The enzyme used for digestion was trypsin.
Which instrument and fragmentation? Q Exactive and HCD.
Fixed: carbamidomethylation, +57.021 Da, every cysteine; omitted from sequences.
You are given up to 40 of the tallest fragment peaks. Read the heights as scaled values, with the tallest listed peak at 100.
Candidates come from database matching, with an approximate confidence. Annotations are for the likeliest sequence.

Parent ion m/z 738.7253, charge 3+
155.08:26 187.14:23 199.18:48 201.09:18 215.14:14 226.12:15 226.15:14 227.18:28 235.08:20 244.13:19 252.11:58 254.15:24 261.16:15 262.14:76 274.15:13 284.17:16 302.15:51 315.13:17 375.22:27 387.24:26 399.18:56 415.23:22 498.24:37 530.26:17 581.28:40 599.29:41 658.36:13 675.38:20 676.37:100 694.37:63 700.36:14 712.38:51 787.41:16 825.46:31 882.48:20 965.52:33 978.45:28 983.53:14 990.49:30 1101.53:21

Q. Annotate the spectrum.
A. 262.14 is y(2) | 375.22 is y(3) | 676.37 is y(6) | 990.49 is y(9) | 252.11 is b(2) | 399.18 is b(3) | 498.24 is b(4) | 599.29 is b(5) | 712.38 is b(6) | 825.46 is b(7) | 882.48 is b(8) | 983.53 is b(9) | 244.13 is y(2)-H2O | 1101.53 is y(10)-NH3 | 235.08 is b(2)-NH3 | 581.28 is b(5)-H2O | 694.37 is b(6)-H2O | 965.52 is b(9)-H2O | 155.08 is int. PG | 187.14 is int. TI-CO | 199.18 is int. IL-CO | 215.14 is int. TI | 226.12 is int. QP | 227.18 is int. IL | 302.15 is int. PGF | 315.13 is int. QGE | 415.23 is int. PGFI | 530.26 is int. PGFIN[Deamidated]

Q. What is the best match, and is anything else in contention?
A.
- NHFVTILGTIQGEQPGFIN[Deamidated]K	90%

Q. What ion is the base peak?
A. The signal at m/z 676.37 corresponds to y(6), namely the last 6 residues (PGFINK), charge 1+.